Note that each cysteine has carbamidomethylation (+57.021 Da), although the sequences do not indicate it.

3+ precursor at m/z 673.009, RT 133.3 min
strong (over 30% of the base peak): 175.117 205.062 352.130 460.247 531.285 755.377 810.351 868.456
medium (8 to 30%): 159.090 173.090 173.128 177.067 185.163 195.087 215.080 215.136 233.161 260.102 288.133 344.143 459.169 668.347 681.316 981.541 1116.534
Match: M[Oxidation]GFIDDVELILSHAPSTR
Probability: 99%
Elemental formula: C88H141N23O29S | Monoisotopic mass: 2015.9986 Da | Intensity explained: 73% | Measured neutral mass: 2016.005 Da | Stretches of unproven order: M1-G2, I4-L9, P15-T17
Fragment matches: y(1) (175.117), a(2) (177.067), b(2) (205.062), b(3)-64 (288.133), int IDD (344.143), b(3) (352.130), int DDVE (459.169), y(4) (460.247), y(5) (531.285), y(6) (668.347), y(7) (755.377), y(8) (868.456), y(9) (981.541)

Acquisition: Peptides were generated by digestion with trypsin. Measurements were performed with Q Exactive as the instrument.